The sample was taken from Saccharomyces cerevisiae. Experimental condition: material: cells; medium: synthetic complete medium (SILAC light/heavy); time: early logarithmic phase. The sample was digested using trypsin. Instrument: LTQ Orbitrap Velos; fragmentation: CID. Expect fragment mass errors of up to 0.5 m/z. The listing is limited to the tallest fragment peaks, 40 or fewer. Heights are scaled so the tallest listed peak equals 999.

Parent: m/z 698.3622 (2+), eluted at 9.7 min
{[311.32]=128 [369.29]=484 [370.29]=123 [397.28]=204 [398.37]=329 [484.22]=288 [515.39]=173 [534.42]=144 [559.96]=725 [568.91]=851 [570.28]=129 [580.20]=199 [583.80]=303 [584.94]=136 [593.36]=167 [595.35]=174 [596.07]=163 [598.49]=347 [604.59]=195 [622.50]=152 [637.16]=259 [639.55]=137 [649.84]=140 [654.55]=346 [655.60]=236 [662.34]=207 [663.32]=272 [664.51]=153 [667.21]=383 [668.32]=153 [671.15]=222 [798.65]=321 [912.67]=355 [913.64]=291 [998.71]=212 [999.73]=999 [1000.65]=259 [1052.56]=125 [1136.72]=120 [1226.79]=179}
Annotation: 311.32 is y3 +SAK[+6.0201], 398.37 is y4 +S, 598.49 is y6 +TV, 798.65 is y8 +IS, 912.67 is y9 +N, 999.73 is y10 +S, 1136.72 is y11 +H, 568.91 is y11++, 604.59 is y12++ +A, 397.28 is b4, 484.22 is b5 +S, 998.71 is b10, 622.50 is b13++ +SSA, 559.96 is y11-H2O++, 1226.79 is b13-NH3, 369.29 is a4, 1000.65 is y10 iso1
Best match: STAHSNISTVSSAK[+6.0201] [very high]
Formula: C50[13C]6H96N18O23; Calculated mass: 1394.7097 Da; Error: +0.1 ppm; Backbone bonds with an ion: 9 of 13; Taxon: Saccharomyces cerevisiae; Residues the ladder does not order: S1-T2, I7-S8, T9-V10, S12-A13